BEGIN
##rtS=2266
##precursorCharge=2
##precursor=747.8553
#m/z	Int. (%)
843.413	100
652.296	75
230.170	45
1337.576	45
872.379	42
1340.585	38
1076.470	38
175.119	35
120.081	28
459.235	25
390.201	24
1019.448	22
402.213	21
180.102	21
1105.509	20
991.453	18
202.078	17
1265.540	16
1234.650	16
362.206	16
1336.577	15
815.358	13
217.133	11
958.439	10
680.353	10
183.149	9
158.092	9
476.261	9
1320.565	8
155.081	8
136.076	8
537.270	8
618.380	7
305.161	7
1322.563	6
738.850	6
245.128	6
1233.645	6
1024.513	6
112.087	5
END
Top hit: [TMT6plex]-C[Carbamidomethyl]FDYGFGPFR, 99%
Mods: a TMT 6/10/11-plex tag on the N-terminus and carbamidomethylation on C1
Molecular formula: C68[13C]4H96N15[15N]O17S
Calculated mass: 1493.6965 Da
Matched intensity: 75%
Bond coverage: 8 of 9
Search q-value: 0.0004
Termini: one end was not made by the enzyme
Residues the ladder does not order: P8-F9
Peak identities:
112.087  immonium R-NH3
120.081  immonium F
136.076  immonium Y
155.081  internal GP
158.092  y1-NH3
175.119  y1
217.133  internal PF-CO
230.170  intact tag
245.128  internal PF
305.161  y2-NH3
362.206  a1
390.201  b1
402.213  y3-NH3
459.235  y4-NH3
476.261  y4
537.270  b2
652.296  b3
680.353  y6
738.850  precursor-H2O++
815.358  b4
843.413  y7
872.379  b5
958.439  y8
991.453  a6
1019.448  b6
1076.470  b7
1105.509  y9

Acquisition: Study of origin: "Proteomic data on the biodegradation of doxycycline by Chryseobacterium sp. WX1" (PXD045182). The sample was sourced from Chryseobacterium sp. P567. The sample: strain: WX1; material: cells; time: 24 h; medium: doxycycline degradation medium. Cleaved with trypsin. Acquisition: HCD on Orbitrap Exploris 480.